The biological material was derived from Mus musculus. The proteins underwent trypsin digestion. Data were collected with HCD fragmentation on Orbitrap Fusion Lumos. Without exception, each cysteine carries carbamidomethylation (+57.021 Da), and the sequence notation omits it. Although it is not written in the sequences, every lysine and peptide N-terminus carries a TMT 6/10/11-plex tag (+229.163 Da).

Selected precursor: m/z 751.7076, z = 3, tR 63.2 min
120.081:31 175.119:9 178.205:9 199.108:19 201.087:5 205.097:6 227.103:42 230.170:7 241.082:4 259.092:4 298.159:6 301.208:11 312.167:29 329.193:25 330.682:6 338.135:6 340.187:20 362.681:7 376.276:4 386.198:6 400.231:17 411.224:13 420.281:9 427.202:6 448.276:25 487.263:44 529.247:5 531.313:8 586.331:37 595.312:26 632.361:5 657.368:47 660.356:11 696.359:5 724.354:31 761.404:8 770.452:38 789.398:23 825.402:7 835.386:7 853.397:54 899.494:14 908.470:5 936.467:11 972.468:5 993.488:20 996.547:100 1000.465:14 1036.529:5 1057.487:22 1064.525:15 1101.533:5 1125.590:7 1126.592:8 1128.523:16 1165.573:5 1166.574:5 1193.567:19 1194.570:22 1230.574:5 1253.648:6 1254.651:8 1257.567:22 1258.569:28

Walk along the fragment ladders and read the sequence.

Neutral precursor mass: 2252.101 Da, from m/z 751.7076 at charge 3+.

Start at 19.018 (water plus a proton) and follow the y series from the C-terminus:
y1 175.119: +156.101 = R
y3 329.193: +154.074 = a gap that fits G + P (order open)
y4 400.231: +71.038 = A
y5 487.263: +87.032 = S
y6 586.331: +99.068 = V
y7 657.368: +71.037 = A
y8 770.452: +113.084 = L/I
y9 899.494: +129.042 = E
y10 996.547: +97.053 = P
y11 1125.590: +129.043 = E
y 1253.648: +128.058 = a gap that fits Q, or A + G (order open)
From: last y ion; to: whole peptide (MH+); difference: 999.46 = a gap (residues unknown)

b series, reading in from the N-terminus, initial value a proton (1.007):
b1 301.208: +300.201 = A with the terminal +229.16
b2 448.276: +147.068 = F
b3 595.312: +147.036 = M(+15.99)
b4 724.354: +129.042 = E
b5 853.397: +129.043 = E
b6 1000.465: +147.068 = F
b7 1057.487: +57.022 = G
b8 1128.523: +71.036 = A
b9 1257.567: +129.044 = E

That gives AFM(ox)EEFGAEPELAVSA[154.074 Da]R; these steps do not settle the rest. Mass does not tell L from I, so L stands for either.

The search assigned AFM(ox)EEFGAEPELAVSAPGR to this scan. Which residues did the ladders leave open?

154.074: PG, 154.074 by calculation
Peptide mass: 2252.099 Da (calculated).

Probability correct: 99%
Peak labels: 175.119 = y1, 329.193 = y3, 400.231 = y4, 487.263 = y5, 586.331 = y6, 657.368 = y7, 770.452 = y8, 899.494 = y9, 996.547 = y10, 1125.590 = y11, 1253.648 = y13, 301.208 = b1, 448.276 = b2, 595.312 = b3, 724.354 = b4, 853.397 = b5, 1000.465 = b6, 1057.487 = b7, 1128.523 = b8, 1257.567 = b9, 312.167 = y3-17, 531.313 = b3-64, 660.356 = b4-64, 789.398 = b5-64, 835.386 = b5-18, 936.467 = b6-64, 993.488 = b7-64, 1064.525 = b8-64, 1193.567 = b9-64, 420.281 = a2, 696.359 = a4, 825.402 = a5, 972.468 = a6, 199.108 = int. EP-28, 201.087 = int. AE, 205.097 = int. FG, 227.103 = int. EP, 241.082 = int. EE-18, 259.092 = int. EE, 340.187 = int. PEL, 411.224 = int. PELA, 120.081 = immonium F, 230.170 = intact tag, 1126.592 = y11 13C, 1194.570 = b9-64 13C, 1254.651 = y13 13C, 1258.569 = b9 13C